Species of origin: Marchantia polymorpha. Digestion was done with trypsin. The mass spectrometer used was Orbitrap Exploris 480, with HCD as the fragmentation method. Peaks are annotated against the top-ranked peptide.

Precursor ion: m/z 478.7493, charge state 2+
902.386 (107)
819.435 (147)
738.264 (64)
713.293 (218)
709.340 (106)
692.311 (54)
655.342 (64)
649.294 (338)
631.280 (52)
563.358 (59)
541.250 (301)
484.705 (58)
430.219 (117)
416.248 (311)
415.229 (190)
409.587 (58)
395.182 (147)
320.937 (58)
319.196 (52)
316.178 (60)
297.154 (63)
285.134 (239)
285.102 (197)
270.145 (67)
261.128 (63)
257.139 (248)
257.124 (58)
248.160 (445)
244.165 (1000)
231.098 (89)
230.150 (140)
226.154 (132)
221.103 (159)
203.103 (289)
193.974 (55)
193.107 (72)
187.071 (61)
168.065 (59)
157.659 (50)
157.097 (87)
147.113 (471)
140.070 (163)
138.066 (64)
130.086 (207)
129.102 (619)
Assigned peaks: 129.102 -> y1-H2O, 130.086 -> y1-NH3, 147.113 -> y1, 230.150 -> y2-H2O, 248.160 -> y2, 257.139 -> a2, 270.145 -> internal PAT, 285.134 -> b2, 297.154 -> internal QPA, 319.196 -> y3, 395.182 -> b3-H2O, 416.248 -> y4, 541.250 -> b4, 655.342 -> y6-NH3, 692.311 -> b6-NH3, 709.340 -> b6, 819.435 -> y7
Leading candidate: HFQQPATK (prob. 99%)
Chemical formula: C43H65N13O12
Calculated mass: 955.4876 Da
Precursor mass error: -3.7 ppm
Matched intensity: 48%
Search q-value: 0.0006
Observed mass: 955.484 Da